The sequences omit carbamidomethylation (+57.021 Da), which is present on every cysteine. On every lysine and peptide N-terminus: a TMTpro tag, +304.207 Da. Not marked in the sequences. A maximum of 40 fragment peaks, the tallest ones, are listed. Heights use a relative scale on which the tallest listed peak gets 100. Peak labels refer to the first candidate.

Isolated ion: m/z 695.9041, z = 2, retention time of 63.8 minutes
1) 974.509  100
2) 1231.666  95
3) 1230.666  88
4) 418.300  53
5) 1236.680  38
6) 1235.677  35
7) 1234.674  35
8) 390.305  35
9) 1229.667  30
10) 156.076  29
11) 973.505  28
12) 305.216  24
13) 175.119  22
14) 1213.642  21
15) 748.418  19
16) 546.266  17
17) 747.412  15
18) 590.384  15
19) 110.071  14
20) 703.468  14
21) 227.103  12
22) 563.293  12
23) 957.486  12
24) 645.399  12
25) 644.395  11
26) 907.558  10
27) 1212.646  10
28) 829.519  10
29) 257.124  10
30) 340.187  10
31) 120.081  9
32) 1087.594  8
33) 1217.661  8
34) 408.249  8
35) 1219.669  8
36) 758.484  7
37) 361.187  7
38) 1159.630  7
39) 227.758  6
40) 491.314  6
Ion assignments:
mz,ion
120.081,imm(F)
175.119,y1
305.216,tag ion
340.187,int PEL
390.305,a1
418.300,b1
546.266,y5-NH3
563.293,y5
644.395,b3
747.412,y7
907.558,b6-H2O
973.505,y9
Best match: LPELAPSGFR
Confidence: 90%
PTMs: only the fixed ones
Precursor mass error: -0.3 ppm
Matched intensity: 27%
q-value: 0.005
From protein: Tsukushi (TSKU, Q8WUA8)
Organism: Homo sapiens
Stretches of unproven order: P2-E3, L4-A5, P6-F9

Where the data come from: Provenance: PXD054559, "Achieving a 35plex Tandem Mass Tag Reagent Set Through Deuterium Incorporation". The material is from Homo sapiens. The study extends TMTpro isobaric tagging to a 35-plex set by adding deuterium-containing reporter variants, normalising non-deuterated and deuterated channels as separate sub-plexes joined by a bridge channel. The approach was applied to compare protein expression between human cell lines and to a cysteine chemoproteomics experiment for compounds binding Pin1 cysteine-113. Recorded for this sample: material: cells. Cleaved with trypsin. MS2 fragmentation method: HCD.